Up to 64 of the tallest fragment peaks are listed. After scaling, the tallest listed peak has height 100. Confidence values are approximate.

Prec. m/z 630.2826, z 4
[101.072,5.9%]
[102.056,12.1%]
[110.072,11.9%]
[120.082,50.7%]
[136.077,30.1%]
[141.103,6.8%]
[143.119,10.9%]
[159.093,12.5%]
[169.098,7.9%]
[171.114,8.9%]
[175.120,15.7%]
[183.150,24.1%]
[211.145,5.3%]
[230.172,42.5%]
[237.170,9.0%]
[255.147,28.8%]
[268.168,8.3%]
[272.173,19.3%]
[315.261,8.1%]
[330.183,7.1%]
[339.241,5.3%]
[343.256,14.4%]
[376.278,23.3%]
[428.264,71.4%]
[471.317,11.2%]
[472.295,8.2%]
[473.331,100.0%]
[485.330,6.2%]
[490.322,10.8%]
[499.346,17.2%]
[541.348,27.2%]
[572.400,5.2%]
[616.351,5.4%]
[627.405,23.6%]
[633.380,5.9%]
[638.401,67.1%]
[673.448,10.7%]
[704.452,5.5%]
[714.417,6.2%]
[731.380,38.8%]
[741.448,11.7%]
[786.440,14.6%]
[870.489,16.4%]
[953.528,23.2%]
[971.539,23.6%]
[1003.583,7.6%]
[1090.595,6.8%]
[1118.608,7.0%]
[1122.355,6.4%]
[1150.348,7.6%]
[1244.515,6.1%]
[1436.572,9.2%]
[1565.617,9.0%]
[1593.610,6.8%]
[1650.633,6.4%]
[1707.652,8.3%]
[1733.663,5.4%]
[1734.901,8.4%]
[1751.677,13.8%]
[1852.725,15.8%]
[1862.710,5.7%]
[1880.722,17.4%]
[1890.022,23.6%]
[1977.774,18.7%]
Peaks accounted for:
175.120  y1 +R
272.173  y2 +P
428.264  y4 +GV
541.348  y5 +I
638.401  y6 +P
343.256  b1 +(tmt)-I
472.295  b2 +E
616.351  b4 +SG
731.380  b5 +D
1593.610  b11
1751.677  b13 +TG
1880.722  b14 +E
1977.774  b15 +P
255.147  y2-NH3
1733.663  b13-H2O
1862.710  b14-H2O
315.261  a1
1565.617  a11
1852.725  a14
268.168  int. PIG
102.056  imm. E
136.077  imm. Y
159.093  imm. W
230.172  cleaved tag
Peptide call: (tmt)-IESGDYGWC(cam)EETGEPIGVPR with a calcium ion in place of two protons (+37.947 Da) (unlocalised) - 0.90
Measured neutral mass: 2517.101 Da

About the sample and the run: Sample organism: Cupriavidus necator H16. Digestion enzyme: trypsin. Measured on Q Exactive. Where isotope peaks gave a fragment's charge, it was converted to its singly charged m/z.